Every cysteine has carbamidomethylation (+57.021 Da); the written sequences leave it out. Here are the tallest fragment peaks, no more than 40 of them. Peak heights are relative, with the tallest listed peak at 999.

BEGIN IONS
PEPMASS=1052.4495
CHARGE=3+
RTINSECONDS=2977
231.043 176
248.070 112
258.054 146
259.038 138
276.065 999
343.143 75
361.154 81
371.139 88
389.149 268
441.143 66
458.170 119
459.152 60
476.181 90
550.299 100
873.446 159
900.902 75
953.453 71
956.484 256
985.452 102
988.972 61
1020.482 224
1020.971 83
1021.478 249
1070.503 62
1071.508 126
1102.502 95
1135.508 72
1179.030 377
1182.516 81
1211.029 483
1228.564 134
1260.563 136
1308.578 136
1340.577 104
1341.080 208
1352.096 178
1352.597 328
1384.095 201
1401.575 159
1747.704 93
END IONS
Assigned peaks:
* 550.299 = y4
* 873.446 = y7
* 1020.482 = y8
* 1135.508 = y9
* 985.452 = y16++
* 1020.971 = y17++
* 1102.502 = y18++
* 1182.516 = y19++
* 1211.029 = y20++
* 1260.563 = y21++
* 1340.577 = y22++
* 1384.095 = y23++
* 276.065 = b2
* 389.149 = b3
* 476.181 = b4
* 956.484 = y8-CH4SO
* 1071.508 = y9-CH4SO
* 953.453 = y16-CH4SO++
* 988.972 = y17-CH4SO++
* 1070.503 = y18-CH4SO++
* 1179.030 = y20-CH4SO++
* 1228.564 = y21-CH4SO++
* 1308.578 = y22-CH4SO++
* 1352.096 = y23-CH4SO++
* 258.054 = b2-H2O
* 259.038 = b2-NH3
* 371.139 = b3-H2O
* 458.170 = b4-H2O
* 459.152 = b4-NH3
* 248.070 = a2
* 361.154 = a3
* 1021.478 = y8 isotope
* 1341.080 = y22++ isotope
* 1352.597 = y23-CH4SO++ isotope
Ranked matches:
* CN(deam)LSCVGCYAGLYTREDDM(ox)PPELFDR [0.99]
Modified residues: deamidation on N2 and oxidation on M19
Intensity explained: 90%
Backbone bonds with an ion: 13 of 25
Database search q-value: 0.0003
Protein: Fe-S oxidoreductase (COPRO5265_1239, B5Y9U8)
Location: 117-142
Organism: Coprothermobacter proteolyticus
Precursor neutral mass: 3154.327 Da
Residues whose order the peaks leave open: C1-N2, G11-D17, P20-E22, L23-R26

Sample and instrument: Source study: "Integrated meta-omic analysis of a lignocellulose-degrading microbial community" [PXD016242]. Digested with trypsin. Fragmentation by HCD; spectra measured on Q Exactive.